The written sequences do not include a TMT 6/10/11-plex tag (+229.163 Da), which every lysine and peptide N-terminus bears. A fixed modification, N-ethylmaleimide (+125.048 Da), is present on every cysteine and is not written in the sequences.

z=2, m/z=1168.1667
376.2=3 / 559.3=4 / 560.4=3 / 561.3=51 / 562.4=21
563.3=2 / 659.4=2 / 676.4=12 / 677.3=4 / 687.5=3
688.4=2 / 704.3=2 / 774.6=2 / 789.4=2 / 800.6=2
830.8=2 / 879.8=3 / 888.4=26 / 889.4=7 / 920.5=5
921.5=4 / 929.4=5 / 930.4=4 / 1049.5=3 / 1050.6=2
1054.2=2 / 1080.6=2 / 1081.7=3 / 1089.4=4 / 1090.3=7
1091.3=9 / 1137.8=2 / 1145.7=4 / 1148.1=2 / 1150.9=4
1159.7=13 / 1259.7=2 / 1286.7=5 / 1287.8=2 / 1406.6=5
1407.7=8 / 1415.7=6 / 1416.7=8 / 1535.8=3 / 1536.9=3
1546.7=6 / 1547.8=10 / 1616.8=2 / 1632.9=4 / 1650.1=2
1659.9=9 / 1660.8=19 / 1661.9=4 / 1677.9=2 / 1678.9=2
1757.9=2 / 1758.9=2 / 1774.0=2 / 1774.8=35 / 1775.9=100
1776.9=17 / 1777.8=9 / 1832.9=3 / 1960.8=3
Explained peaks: 376.2: y1+ | 561.3: y3+ | 676.4: y4+ | 789.4: y5+ | 920.5: y6+ | 1049.5: y7+ | 1406.6: y8+ | 1535.8: y9+ | 1776.9: y11+ | 559.3: b3+ | 929.4: b6+ | 1286.7: b7+ | 1415.7: b8+ | 1546.7: b9+ | 1659.9: b10+ | 1774.8: b11+ | 1757.9: b11-NH3+ | 562.4: y3+ isotope | 677.3: y4+ isotope | 930.4: b6+ isotope | 1050.6: y7+ isotope | 1287.8: b7+ isotope | 1777.8: y11+ isotope
Ranking:
  SIEQLEKEMLN(+0.98)GQK 0.98
Molecular formula: C93[13C]12H178N21[15N]3O32S; Calculated mass: 2334.3073 Da; Mass error: +4.9 ppm; Matched intensity: 42%; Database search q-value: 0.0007; Measured neutral mass: 2334.319 Da; Stretches of unproven order: S1-E3, Q4-L5, G12-Q13

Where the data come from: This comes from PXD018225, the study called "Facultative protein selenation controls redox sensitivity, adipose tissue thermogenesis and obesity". Sample source (organism): Mus musculus. Cleavage enzyme: trypsin. The spectra come from LTQ Orbitrap Velos, and fragmentation was by CID. Fragment tolerance: 0.5 m/z.